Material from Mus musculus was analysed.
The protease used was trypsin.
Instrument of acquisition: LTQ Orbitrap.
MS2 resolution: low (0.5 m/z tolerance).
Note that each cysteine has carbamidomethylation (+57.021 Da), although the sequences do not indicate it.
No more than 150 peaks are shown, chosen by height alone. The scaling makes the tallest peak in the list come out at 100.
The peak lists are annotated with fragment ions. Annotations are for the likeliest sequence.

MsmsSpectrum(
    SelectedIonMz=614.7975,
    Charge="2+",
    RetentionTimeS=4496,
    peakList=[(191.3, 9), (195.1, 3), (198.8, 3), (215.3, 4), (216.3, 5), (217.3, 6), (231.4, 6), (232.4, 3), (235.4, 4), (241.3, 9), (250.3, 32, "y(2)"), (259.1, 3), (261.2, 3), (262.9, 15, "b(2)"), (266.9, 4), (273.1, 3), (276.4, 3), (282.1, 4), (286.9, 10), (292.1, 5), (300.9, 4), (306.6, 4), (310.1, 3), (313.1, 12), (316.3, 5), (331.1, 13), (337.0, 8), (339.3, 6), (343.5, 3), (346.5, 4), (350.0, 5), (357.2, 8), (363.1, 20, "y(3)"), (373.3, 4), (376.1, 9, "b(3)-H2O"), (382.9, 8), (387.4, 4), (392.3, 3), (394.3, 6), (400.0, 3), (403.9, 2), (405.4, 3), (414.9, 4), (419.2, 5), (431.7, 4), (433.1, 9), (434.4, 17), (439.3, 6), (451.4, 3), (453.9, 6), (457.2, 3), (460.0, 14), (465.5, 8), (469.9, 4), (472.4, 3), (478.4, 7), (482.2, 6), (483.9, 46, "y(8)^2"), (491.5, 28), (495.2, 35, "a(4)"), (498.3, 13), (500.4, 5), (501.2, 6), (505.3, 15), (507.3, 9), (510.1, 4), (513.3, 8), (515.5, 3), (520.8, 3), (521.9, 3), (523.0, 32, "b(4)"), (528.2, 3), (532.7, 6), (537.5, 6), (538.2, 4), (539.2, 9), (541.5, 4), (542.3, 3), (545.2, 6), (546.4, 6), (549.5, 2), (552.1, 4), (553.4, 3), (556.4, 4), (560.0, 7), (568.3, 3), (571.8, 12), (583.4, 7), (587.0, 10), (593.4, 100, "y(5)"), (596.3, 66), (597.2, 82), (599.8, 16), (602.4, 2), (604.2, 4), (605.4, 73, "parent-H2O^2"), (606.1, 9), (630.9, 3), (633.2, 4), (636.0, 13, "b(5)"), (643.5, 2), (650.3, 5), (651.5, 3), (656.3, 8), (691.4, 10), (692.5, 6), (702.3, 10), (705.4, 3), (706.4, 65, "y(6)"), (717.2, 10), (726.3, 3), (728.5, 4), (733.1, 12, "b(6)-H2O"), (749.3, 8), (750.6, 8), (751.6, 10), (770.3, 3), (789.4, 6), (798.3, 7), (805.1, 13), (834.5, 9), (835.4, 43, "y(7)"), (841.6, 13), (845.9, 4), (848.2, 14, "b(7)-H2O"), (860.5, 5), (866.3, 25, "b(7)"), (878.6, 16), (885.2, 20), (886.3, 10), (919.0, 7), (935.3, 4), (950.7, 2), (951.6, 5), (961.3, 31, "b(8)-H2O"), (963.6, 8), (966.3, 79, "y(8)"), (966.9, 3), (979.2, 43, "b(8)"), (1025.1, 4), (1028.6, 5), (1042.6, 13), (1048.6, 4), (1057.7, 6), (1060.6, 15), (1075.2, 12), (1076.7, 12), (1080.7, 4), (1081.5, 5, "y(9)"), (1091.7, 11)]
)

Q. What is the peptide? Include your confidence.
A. {"FDMELDDLPK[+6.0201]": "near certain"}

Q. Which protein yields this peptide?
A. Mitogen-activated protein kinase 1 (Mapk1, P63085), residues 329 to 338 (other genes whose proteins hold it: 1).